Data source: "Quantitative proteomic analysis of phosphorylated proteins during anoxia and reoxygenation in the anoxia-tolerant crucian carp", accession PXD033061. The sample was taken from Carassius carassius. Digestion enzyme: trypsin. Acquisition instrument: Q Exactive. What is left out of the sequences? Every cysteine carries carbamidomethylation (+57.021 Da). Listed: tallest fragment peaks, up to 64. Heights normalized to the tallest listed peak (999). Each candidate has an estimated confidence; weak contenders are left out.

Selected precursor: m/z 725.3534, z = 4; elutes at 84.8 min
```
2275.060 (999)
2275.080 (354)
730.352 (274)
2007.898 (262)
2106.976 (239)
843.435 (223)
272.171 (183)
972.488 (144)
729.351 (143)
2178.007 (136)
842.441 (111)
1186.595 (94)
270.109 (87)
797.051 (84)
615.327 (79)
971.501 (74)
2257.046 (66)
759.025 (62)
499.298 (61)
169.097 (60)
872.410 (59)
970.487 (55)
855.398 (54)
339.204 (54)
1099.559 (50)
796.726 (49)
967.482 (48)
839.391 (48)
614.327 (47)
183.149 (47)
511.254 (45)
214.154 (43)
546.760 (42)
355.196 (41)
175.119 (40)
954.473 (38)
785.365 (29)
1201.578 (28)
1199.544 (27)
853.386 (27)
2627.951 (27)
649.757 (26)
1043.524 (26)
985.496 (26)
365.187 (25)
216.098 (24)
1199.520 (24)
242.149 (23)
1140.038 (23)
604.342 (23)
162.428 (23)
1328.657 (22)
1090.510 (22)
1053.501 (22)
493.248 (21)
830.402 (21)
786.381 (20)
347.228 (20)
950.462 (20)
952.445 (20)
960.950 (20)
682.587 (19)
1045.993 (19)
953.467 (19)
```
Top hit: DGPLQIPAVSQDNRDTDLDEEKDSLK (confidence 0.90)
Mods: none
Chemical formula: C120H196N34O49
Error: -1.6 ppm
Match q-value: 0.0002
Residues the ladder does not order: D1-P3, L4-Q5, Q11-D12, N13-E20, E21-D23, S24-K26
Peak labels:
ion	m/z
int. PA	169.097
int. LQ-CO	214.154
int. SQ	216.098
int. LQ	242.149
b3	270.109
int. PLQ	339.204
y3	347.228
int. PAVS	355.196
b4-H2O	365.187
b5-H2O	493.248
b5	511.254
y20+++	759.025
y21+++	796.726
y14-H2O++	830.402
y14++	839.391
y16-NH3++	952.445
y16++	960.950
b20++	1090.510
y17	2007.898
y18	2106.976
y19	2178.007
y20-H2O	2257.046
y20	2275.060